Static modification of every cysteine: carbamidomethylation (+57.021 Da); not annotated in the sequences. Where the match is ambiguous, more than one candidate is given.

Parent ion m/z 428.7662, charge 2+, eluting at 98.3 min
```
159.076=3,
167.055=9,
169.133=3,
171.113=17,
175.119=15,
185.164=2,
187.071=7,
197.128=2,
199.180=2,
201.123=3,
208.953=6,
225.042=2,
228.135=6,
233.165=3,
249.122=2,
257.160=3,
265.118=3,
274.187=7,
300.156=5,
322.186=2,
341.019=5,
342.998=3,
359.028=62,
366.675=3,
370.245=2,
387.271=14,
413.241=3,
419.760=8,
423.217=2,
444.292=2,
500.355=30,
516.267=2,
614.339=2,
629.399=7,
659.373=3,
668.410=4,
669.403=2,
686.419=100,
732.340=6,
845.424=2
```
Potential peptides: {"GLGELLVR": 0.99}
Elemental formula: C38H69N11O11
Share of listed intensity explained: 63%
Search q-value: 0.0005
Protein match: Phosphoenolpyruvate synthase (ppsA, O67899)
Location: 228-235
Cleavage: one end was not made by the enzyme
Residues the ladder does not order: G1-L2
Assigned peaks: int(GE-CO) at 159.08, b2 at 171.11, y1 at 175.12, int(GE) at 187.07, b3 at 228.14, y2-NH3 at 257.16, y2 at 274.19, int(LGE) at 300.16, y3-NH3 at 370.25, y3 at 387.27, int(LGEL) at 413.24, prec-H2O++ at 419.76, y4 at 500.36, y5 at 629.40, y6-H2O at 668.41, y6 at 686.42

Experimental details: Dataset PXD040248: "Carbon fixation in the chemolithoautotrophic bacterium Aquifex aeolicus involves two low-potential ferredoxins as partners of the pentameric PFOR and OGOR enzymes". The material is from Aquifex aeolicus. The sample: strain: VF5; material: cells; medium: SME mineral medium with thiosulfate under H2/CO2; time: late exponential phase; extract: total protein extract (5% SDS), S-Trap digestion. Digestion: trypsin. These are HCD spectra acquired on Q Exactive.